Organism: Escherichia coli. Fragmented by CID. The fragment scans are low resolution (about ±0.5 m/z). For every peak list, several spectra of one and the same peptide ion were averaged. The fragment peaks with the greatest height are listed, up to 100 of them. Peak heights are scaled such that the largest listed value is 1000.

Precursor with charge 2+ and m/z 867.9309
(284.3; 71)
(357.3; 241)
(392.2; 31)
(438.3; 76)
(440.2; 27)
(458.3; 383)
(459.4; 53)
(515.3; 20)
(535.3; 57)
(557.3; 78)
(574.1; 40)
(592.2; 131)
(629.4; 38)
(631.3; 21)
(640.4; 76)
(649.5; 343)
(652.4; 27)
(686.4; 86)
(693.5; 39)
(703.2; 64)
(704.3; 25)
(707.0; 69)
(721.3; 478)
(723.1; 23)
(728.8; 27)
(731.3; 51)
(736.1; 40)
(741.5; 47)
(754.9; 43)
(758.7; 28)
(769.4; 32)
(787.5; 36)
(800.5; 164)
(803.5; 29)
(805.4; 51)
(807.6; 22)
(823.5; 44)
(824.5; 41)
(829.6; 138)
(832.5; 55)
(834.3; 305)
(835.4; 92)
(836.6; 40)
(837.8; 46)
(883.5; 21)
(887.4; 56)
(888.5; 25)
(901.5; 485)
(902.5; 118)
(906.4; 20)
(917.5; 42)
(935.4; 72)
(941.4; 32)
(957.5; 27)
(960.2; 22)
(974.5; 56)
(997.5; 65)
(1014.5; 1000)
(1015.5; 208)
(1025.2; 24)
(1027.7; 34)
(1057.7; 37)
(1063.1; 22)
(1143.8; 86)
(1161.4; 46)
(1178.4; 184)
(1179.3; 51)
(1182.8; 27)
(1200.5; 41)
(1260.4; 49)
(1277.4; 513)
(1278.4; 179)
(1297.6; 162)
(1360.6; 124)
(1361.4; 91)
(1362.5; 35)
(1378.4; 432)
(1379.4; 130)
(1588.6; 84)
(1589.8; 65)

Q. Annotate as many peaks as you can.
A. 357.3 [y3+]; 438.3 [b4+]; 440.2 [y4-H2O+]; 458.3 [y4+]; 459.4 [y4+ isotope]; 535.3 [b5+]; 557.3 [y5+]; 574.1 [b6-H2O+]; 592.2 [b6+]; 649.5 [y12++]; 686.4 [y6+]; 703.2 [b7-H2O+]; 707.0 [y13++]; 721.3 [b7+]; 800.5 [y7+]; 834.3 [b8+]; 835.4 [b8+ isotope]; 883.5 [y8-H2O+]; 901.5 [y8+]; 902.5 [y8+ isotope]; 917.5 [b9-H2O+]; 935.4 [b9+]; 997.5 [y9-NH3+]; 1014.5 [y9+]; 1015.5 [y9+ isotope]; 1143.8 [y10+]; 1161.4 [b11-NH3+]; 1178.4 [b11+]; 1179.3 [b11+ isotope]; 1200.5 [y11+]; 1260.4 [b12-NH3+]; 1277.4 [b12+]; 1278.4 [b12+ isotope]; 1297.6 [y12+]; 1360.6 [b13-H2O+]; 1361.4 [b13-H2O+ isotope]; 1378.4 [b13+]; 1379.4 [b13+ isotope]; 1588.6 [b15+]

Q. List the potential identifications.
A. {"Q(-17.03)PNDPGEITNEVTPIK": "confident"}

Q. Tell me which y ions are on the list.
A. y3, y4, y5, y6, y7, y8, y9, y10, y11, y12 and y13.

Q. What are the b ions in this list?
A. b4, b5, b6, b7, b8, b9, b11, b12, b13 and b15.